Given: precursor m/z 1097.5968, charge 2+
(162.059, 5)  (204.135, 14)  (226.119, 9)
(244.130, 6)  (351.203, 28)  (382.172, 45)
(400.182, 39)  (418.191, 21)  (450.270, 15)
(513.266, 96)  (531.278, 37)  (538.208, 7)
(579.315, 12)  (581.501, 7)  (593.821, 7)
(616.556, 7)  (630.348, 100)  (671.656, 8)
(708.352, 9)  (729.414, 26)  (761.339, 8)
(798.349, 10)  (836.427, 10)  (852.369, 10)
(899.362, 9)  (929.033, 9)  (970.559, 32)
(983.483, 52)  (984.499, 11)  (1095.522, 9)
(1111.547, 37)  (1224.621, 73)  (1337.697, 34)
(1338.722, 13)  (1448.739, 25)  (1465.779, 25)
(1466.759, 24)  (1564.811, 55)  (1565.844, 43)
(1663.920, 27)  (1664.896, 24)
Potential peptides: {"(+43.01)-SLSSLVVQLLQFQEEVFGK": "99%"}
Chemical formula: C100H160N24O31 | Calculated mass: 2193.1681 Da | Mass error: +5.0 ppm | Matched intensity: 75% | Cleavages seen: 15 of 18 | Protein: SWI/SNF complex subunit SMARCC2 (SMARCC2, Q8TAQ2) | Organism: Homo sapiens | Neutral mass: 2193.179 Da | Residues whose order the peaks leave open: S1-L2, G18-K19
Labelled peaks:
(162.059, 5)(?)  (204.135, 14)(y2)  (226.119, 9)(b2-H2O)
(244.130, 6)(b2)  (351.203, 28)(y3)  (382.172, 45)(?)
(400.182, 39)(b4-H2O)  (418.191, 21)(b4)  (450.270, 15)(y4)
(513.266, 96)(b5-H2O)  (531.278, 37)(b5)  (538.208, 7)(?)
(579.315, 12)(y5)  (581.501, 7)(?)  (593.821, 7)(?)
(616.556, 7)(?)  (630.348, 100)(b6)  (671.656, 8)(?)
(708.352, 9)(y6)  (729.414, 26)(b7)  (761.339, 8)(?)
(798.349, 10)(?)  (836.427, 10)(y7)  (852.369, 10)(?)
(899.362, 9)(?)  (929.033, 9)(?)  (970.559, 32)(b9)
(983.483, 52)(y8)  (984.499, 11)(?)  (1095.522, 9)(?)
(1111.547, 37)(y9)  (1224.621, 73)(y10)  (1337.697, 34)(y11)
(1338.722, 13)(?)  (1448.739, 25)(y12-NH3)  (1465.779, 25)(y12)
(1466.759, 24)(?)  (1564.811, 55)(y13)  (1565.844, 43)(?)
(1663.920, 27)(y14)  (1664.896, 24)(?)

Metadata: This sample is of Homo sapiens origin. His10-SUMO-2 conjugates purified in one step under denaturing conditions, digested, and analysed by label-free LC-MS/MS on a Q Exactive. Conditions of this sample: strain: U2OS; treatment: hydroxyurea; time: 2 h; extract: His10-SUMO-2 conjugate purification (denaturing). Digestion of the proteins employed trypsin. Fragmentation technique: HCD.